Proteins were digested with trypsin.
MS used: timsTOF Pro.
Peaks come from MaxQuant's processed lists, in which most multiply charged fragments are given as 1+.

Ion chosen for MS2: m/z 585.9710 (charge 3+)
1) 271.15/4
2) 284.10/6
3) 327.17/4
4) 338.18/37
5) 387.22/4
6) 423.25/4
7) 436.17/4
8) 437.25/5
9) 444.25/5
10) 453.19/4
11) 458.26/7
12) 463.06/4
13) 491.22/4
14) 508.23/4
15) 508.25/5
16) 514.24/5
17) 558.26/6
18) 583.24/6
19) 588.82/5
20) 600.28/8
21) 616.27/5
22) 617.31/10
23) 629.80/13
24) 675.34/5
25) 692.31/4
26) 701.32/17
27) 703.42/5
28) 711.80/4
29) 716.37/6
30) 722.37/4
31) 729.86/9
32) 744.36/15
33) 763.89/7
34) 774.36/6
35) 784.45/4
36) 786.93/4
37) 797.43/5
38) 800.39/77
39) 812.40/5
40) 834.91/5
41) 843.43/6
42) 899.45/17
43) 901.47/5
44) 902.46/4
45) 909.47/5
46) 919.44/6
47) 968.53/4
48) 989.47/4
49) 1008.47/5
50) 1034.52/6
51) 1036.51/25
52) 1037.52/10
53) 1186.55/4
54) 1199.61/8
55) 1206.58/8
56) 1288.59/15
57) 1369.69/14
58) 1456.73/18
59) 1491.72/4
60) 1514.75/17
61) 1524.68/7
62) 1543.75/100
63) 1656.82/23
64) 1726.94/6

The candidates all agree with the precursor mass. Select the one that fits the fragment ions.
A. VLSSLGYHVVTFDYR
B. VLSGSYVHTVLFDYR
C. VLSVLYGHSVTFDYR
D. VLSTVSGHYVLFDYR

Answer: A

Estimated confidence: almost certain
Interpreted peaks:
| m/z | ion |
|---|---|
| 338.18 | y2 |
| 387.22 | b4 |
| 437.25 | internal-HVVT |
| 583.24 | y4-NH3 |
| 600.28 | y4 |
| 701.32 | y5 |
| 800.39 | y6 |
| 899.45 | y7 |
| 1036.51 | y8 |
| 1369.69 | y11 |
| 1456.73 | y12 |
| 1543.75 | y13 |
| 1656.82 | y14 |